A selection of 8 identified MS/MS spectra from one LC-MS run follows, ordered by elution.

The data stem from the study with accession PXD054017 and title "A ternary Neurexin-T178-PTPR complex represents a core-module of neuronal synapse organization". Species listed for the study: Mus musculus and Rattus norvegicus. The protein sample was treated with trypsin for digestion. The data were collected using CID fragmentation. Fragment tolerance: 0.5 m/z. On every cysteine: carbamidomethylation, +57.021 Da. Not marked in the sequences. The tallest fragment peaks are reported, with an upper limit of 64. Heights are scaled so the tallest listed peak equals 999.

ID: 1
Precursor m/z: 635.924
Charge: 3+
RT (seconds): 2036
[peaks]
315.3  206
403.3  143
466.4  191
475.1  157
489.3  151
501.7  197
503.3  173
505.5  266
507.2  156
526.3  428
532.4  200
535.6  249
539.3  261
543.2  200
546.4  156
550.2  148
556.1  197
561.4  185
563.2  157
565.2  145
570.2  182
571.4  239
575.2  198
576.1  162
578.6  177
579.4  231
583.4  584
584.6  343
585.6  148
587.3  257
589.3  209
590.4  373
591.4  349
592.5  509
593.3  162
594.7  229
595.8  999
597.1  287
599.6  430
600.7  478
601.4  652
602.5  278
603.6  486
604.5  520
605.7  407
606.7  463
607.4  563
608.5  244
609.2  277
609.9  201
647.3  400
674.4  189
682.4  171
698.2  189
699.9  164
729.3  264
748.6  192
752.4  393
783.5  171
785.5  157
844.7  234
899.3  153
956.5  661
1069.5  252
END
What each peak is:
y_3 +DIR 403.3
y_5 +DE 647.3
y_8 2+ +GDE 475.1
y_10 2+ +ND 589.3
y_12 2+ +AD 682.4
b_3 +QGE 315.3
b_5 +DL 543.2
b_7 +AD 729.3
b_14 2+ 752.4
y_4 or y_9 2+ 532.4
ID: QGEDLADNDGDEDEDIR (probable)
Calculated mass: 1904.7508 Da

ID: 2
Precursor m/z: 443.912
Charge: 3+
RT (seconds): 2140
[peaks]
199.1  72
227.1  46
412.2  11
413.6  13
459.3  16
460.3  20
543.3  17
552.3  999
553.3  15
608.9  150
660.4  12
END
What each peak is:
y_4 460.3
y_6 +AE 660.4
y_10 2+ 552.3
y_11 2+ +L 608.9
b_2 +LL 227.1
a_2 199.1
ID: LLGEKEAELAEK (probable)
Calculated mass: 1328.7187 Da
Protein match: E3 ubiquitin-protein ligase TRIM21 (Trim21, D4ACF2)
Location: 223-234

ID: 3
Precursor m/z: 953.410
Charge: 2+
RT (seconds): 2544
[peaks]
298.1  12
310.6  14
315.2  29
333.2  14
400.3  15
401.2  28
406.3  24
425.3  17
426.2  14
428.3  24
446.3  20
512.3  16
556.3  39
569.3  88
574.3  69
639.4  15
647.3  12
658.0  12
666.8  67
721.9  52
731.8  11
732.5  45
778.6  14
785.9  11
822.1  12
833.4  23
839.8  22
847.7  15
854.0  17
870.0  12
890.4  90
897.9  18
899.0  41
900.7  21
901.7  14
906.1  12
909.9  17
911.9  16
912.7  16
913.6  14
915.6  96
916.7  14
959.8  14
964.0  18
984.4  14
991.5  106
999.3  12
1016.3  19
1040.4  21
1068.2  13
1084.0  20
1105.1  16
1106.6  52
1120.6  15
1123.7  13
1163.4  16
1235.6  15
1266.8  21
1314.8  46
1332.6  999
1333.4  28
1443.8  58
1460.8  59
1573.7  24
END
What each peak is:
y_3 +CAR 406.3
y_4 +Y 569.3
y_5 +Y 732.5
y_6 +T 833.4
y_7 +G 890.4
y_8 +T 991.5
y_9 +D 1106.6
y_11 +PE 1332.6
y_11 2+ 666.8
y_12 +Q 1460.8
y_13 +L 1573.7
b_5 574.3
b_8 +PED 915.6
y_12-H2O 2+ 721.9
b_3-H2O 315.2
b_4-H2O 428.3
b_5-H2O 556.3
b_8 13C 916.7
ID: MNSLQPEDTGTYYCAR (confident)
Calculated mass: 1904.8033 Da
Protein match: Ig-like domain-containing protein (A0ABK0L7A2)
Location: 82-97

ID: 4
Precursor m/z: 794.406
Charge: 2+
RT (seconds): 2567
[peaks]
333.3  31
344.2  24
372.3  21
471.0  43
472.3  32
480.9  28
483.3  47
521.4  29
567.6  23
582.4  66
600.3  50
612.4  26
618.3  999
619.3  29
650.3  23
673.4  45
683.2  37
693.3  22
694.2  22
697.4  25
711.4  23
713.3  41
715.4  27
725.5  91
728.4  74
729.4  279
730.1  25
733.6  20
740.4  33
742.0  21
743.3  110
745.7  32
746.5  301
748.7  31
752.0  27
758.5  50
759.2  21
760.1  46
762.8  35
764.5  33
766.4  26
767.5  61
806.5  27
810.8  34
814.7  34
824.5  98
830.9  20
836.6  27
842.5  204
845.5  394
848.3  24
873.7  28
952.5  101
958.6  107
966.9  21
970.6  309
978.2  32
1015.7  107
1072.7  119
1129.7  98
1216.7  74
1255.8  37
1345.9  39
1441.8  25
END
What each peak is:
y_3 +SVK 333.3
y_5 +GM 521.4
y_6 +P 618.3
y_7 +Q 746.5
y_8 +V 845.5
y_9 +L 958.6
y_10 +G 1015.7
y_11 +G 1072.7
y_12 +G 1129.7
y_13 +S 1216.7
y_14 +E 1345.9
y_14 2+ 673.4
b_3 +LEE 372.3
b_8 743.3
b_9 +V 842.5
b_10 +Q 970.6
b_13 +PGM 1255.8
b_15 +SV 1441.8
y_7-H2O 728.4
y_7-NH3 729.4
b_7-H2O 612.4
b_8-H2O 725.5
b_9-H2O 824.5
b_10-H2O 952.5
a_3 344.2
a_8 715.4
y_6 13C 619.3
ID: LEESGGGLVQPGMSVK (confident)
Calculated mass: 1586.7974 Da

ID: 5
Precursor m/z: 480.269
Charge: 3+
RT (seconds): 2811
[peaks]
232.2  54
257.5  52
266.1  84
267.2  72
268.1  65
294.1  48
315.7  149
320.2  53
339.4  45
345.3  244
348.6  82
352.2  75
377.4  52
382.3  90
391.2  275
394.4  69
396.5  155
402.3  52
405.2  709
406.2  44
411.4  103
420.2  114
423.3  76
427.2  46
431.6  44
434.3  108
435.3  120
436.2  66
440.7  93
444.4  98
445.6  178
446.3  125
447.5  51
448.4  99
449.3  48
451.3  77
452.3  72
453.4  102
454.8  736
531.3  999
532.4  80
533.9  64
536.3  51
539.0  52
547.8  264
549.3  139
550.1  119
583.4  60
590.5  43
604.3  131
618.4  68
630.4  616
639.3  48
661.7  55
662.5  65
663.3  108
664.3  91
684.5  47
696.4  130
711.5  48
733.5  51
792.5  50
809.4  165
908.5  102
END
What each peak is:
y_2 +GR 232.2
y_3 +I 345.3
y_4 +W 531.3
y_5 +V 630.4
b_3 +QRP 382.3
b_5 +EQ 639.3
b_5 2+ 320.2
b_6 +G 696.4
b_6 2+ 348.6
b_7 +L 809.4
b_7 2+ 405.2
b_8 +V 908.5
b_8 2+ 454.8
b_9 2+ +W 547.8
b_10 2+ +I 604.3
b_7-H2O 2+ 396.5
y_4 13C 532.4
ID: QRPEQGLVWIGR (confident)
Calculated mass: 1437.7841 Da
Protein match: Ig-like domain-containing protein (A0ABK0LAC7)
Location: 39-50

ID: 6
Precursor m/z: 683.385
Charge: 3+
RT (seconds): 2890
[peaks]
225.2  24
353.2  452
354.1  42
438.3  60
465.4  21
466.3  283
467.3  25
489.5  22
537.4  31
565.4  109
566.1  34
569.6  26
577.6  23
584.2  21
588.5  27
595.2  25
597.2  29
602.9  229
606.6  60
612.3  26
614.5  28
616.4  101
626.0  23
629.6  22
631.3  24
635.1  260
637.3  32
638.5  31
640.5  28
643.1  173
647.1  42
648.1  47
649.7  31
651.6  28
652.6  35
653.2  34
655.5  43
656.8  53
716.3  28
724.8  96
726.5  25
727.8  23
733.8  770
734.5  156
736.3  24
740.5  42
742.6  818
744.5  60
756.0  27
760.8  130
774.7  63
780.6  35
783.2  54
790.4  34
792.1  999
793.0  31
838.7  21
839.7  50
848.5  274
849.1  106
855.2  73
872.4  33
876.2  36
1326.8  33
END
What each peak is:
y_6 616.4
y_7 +K 744.5
y_11 2+ 606.6
y_12 2+ +G 635.1
y_14 2+ +QS 742.6
y_15 2+ +V 792.1
y_16 2+ +L 848.5
b_2 +[Gln->pyro-Glu]-QI 225.2
b_3 +Q 353.2
b_4 +L 466.3
b_5 +V 565.4
b_7 +QS 780.6
y_7-H2O 726.5
y_17-H2O 3+ 602.9
a_4 438.3
b_3 13C 354.1
b_4 13C 467.3
ID: [Gln->pyro-Glu]-QIQLVQSGPELKKPGESVK (confident)
Calculated mass: 2047.1314 Da

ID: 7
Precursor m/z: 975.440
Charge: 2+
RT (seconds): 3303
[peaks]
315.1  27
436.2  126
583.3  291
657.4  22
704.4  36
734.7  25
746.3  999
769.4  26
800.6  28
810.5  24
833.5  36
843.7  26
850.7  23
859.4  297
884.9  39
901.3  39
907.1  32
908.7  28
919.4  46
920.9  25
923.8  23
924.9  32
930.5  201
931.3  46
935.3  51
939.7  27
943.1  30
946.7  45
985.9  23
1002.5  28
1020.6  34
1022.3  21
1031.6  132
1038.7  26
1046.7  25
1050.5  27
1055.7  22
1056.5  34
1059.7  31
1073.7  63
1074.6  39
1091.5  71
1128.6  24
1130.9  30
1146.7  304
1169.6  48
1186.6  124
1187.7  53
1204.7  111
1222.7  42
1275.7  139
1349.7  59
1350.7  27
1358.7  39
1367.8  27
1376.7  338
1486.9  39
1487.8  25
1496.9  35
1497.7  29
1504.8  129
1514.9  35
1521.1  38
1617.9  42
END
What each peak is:
y_3 +CTR 436.2
y_4 +F 583.3
y_5 +Y 746.3
y_6 +I 859.4
y_7 +A 930.5
y_8 +T 1031.6
y_9 +D 1146.7
y_10 +E 1275.7
y_11 +T 1376.7
y_12 +Q 1504.8
y_13 +L 1617.9
b_8 919.4
b_9 +T 1020.6
b_10 +A 1091.5
b_11 +I 1204.7
b_13 +YF 1514.9
y_9-H2O 1128.6
y_11-H2O 1358.7
b_3-H2O 315.1
b_6-H2O 657.4
b_8-H2O 901.3
b_9-H2O 1002.5
b_11-H2O 1186.6
b_12-H2O 1349.7
b_13-H2O 1496.9
ID: MNSLQTEDTAIYFCTR (confident)
Calculated mass: 1948.8659 Da

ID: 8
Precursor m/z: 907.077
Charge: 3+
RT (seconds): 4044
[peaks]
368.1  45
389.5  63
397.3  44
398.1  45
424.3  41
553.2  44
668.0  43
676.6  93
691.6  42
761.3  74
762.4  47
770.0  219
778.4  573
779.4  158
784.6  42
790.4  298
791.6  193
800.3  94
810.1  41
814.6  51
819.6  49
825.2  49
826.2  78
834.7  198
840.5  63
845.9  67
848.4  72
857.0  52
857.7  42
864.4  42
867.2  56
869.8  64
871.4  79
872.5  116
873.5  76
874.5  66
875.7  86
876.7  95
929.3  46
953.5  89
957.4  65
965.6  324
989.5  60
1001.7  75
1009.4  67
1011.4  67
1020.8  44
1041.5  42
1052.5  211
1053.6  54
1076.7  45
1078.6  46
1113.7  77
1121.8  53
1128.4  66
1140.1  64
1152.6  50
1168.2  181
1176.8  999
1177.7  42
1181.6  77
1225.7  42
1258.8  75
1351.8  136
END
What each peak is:
y_3 +NYK 424.3
y_4 +E 553.2
y_6 +PQ 778.4
y_11 2+ 676.6
y_12 2+ +W 770.0
y_13 2+ +E 834.7
y_15 2+ +YV 965.6
y_19 2+ 1176.8
b_3 +GFY 368.1
b_7 790.4
b_8 +Y 953.5
b_9 +V 1052.5
b_10 +E 1181.6
y_6 13C 779.4
b_7 13C 791.6
b_9 13C 1053.6
ID: GFYPPDIYVEWQM[Oxidation]NGQPQENYK (probable)
Calculated mass: 2718.2061 Da